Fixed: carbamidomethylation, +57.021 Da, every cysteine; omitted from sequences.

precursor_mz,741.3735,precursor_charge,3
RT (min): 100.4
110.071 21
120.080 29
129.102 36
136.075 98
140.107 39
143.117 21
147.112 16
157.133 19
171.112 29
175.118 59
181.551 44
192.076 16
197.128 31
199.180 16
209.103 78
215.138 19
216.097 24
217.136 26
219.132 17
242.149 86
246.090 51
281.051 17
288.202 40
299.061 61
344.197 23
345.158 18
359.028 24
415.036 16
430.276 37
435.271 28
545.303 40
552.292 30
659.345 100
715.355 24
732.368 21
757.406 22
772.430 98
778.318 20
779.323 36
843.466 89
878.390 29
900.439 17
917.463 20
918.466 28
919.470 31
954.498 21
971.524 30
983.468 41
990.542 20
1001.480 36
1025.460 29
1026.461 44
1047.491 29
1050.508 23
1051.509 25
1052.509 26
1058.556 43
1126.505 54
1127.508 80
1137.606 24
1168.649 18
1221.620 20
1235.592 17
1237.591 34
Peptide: AHPVFYQGTYSQALNDAK(+56.03)R
Posterior probability: 0.90
PTMs: propionylation on K18
Formula: C100H148N28O30
Precursor error: +3.2 ppm
Explained intensity: 44%
Bond coverage: 13 of 18
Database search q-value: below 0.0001
Source protein: FAS-associated factor 2 (FAF2, Q96CS3)
Position in protein: 150-168
Organism: Homo sapiens
Neutral mass: 2221.099 Da
Order taken from the database: A1-H2, P3-F5, Q7-G8, A17-K18
Annotated peaks: 110.07 imm H | 120.08 imm F | 136.08 imm Y | 175.12 y1+ | 197.13 internal PV | 209.10 b2+ | 216.10 internal SQ | 344.20 internal PVF | 430.28 y3+ | 545.30 y4+ | 552.29 b5+ | 659.35 y5+ | 715.36 b6+ | 772.43 y6+ | 843.47 y7+ | 900.44 b8+ | 954.50 y8-NH3+ | 971.52 y8+ | 983.47 b9-H2O+ | 1001.48 b9+ | 1058.56 y9+ | 1221.62 y10+

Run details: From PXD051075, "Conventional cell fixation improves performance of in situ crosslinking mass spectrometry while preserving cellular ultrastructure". Species in the dataset: Escherichia coli and Homo sapiens. Sample conditions: strain: A549; material: cells; treatment: no fixation; dose: 1 mM labeling reagent; time: 30 min labeling; medium: Ham's F-12K with 10% FBS. The peptides result from digestion with trypsin. Instrument: Orbitrap Eclipse (fragmentation by HCD).